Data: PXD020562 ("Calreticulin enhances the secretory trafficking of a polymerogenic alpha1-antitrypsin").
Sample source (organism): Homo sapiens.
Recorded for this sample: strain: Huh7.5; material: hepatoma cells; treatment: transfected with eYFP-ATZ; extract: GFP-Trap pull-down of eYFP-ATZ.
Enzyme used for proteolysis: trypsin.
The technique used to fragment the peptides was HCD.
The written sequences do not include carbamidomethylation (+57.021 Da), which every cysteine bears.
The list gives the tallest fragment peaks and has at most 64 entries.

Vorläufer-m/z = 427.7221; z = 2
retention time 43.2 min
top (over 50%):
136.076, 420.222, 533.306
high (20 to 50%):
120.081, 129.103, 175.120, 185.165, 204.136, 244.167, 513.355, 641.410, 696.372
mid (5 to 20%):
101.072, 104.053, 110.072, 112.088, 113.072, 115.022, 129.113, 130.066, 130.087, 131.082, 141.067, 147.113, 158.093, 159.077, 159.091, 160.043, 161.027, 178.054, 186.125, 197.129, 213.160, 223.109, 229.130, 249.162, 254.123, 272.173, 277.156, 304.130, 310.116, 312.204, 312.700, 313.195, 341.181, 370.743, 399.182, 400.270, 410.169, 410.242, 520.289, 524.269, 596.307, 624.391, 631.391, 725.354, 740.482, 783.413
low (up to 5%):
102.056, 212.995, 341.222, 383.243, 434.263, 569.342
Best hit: ASYISSAR
Estimated probability: 0.99
Calculated mass: 853.4294 Da
Precursor error: +0.3 ppm
Matched intensity: 37%
Protein match: Triokinase/FMN cyclase (TKFC, Q3LXA3)
Location: 544-551
Organism: Homo sapiens
Residues the ladder does not order: A1-S2, S5-A7
Annotated peaks: 175.120: y1, 420.222: y4, 533.306: y5, 696.372: y6, 159.077: b2, 158.093: y1-NH3, 229.130: y2-NH3, 141.067: b2-H2O, 304.130: b3-H2O, 131.082: a2, 112.088: imm R-NH3, 129.113: imm R, 136.076: imm Y